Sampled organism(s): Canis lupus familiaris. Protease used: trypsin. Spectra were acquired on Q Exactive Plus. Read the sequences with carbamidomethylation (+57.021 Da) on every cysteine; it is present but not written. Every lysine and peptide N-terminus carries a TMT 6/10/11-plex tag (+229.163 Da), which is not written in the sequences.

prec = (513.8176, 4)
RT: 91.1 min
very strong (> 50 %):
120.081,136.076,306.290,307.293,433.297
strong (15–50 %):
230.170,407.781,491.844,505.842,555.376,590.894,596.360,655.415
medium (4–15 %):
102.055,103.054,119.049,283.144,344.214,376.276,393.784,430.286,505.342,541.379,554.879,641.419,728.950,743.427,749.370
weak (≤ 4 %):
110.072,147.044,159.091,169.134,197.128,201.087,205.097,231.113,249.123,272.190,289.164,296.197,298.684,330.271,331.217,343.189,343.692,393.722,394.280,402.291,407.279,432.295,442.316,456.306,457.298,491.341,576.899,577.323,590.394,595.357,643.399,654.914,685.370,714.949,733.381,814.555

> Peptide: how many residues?
Peptide length = 12 residues.

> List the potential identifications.
NLKPVVAEFYGK (confident, 99%)

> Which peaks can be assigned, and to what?
* 102.055 = immonium E
* 120.081 = immonium F
* 136.076 = immonium Y
* 169.134 = PV-28 internal
* 197.128 = PV internal
* 201.087 = AE internal
* 230.170 = cleaved tag
* 296.197 = PVV internal
* 298.684 = y3^2
* 344.214 = b1
* 376.276 = y1
* 407.781 = b3^2
* 433.297 = y2
* 456.306 = b4^2
* 457.298 = b2
* 505.842 = b5^2
* 555.376 = b6^2
* 590.894 = b7^2
* 596.360 = y3
* 655.415 = b8^2
* 728.950 = b9^2
* 743.427 = y4
* 814.555 = b3

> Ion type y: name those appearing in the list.
y1, y2, y3 and y4.

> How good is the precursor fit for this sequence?
The deviation from the calculated m/z of 513.8170 is +1.2 ppm.